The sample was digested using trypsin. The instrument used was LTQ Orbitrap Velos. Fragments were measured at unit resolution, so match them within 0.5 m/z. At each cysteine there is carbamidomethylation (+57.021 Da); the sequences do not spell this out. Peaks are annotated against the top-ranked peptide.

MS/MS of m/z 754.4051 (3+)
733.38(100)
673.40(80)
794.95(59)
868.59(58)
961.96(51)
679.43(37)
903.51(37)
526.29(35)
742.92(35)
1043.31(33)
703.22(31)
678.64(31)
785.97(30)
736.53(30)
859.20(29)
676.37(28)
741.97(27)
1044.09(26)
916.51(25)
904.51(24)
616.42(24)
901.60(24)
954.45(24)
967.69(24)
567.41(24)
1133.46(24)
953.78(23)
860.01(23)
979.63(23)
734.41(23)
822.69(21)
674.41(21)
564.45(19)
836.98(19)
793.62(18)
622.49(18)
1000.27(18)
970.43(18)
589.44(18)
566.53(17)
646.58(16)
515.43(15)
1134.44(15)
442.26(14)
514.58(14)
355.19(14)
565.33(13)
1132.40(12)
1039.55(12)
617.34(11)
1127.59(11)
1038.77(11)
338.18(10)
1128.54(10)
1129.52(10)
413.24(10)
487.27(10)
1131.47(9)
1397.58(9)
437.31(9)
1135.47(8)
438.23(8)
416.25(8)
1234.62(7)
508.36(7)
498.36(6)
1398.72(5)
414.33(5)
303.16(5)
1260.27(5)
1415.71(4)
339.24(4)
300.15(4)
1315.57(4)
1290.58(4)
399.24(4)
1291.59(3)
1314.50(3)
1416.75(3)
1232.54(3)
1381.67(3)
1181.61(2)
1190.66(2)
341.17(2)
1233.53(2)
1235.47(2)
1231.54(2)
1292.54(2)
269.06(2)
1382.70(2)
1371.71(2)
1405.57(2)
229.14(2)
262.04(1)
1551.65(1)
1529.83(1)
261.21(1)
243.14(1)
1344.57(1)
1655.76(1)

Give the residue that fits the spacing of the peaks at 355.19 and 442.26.
Gap 87.07: serine (S), residue mass 87.03.

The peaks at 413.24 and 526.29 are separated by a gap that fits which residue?
The gap amounts to 113.05; the matching residue is leucine or isoleucine (L/I) at residue mass 113.08.

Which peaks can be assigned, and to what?
300.15: b3 | 338.18: y3-NH3 | 355.19: y3 | 413.24: b4 | 442.26: y4 | 498.36: a5 | 508.36: b5-H2O | 526.29: b5 | 567.41: y11 2+ | 589.44: y5 | 673.40: b6 | 674.41: b6 M+1 | 676.37: y6 | 703.22: y14 2+ | 733.38: y7 | 734.41: y7 M+1 | 785.97: y16-H2O 2+ | 793.62: b16 2+ | 794.95: y16 2+ | 836.98: b17 2+ | 868.59: y17 2+ | 901.60: b18-H2O 2+ | 954.45: b19 2+ | 1133.46: y11 | 1134.44: y11 M+1 | 1314.50: b13 | 1415.71: b14 | 1416.75: b14 M+1

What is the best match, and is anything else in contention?
LGELLFPSSLAGETLGSFSGLR(+10), 0.98

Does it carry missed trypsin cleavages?
Zero missed sites.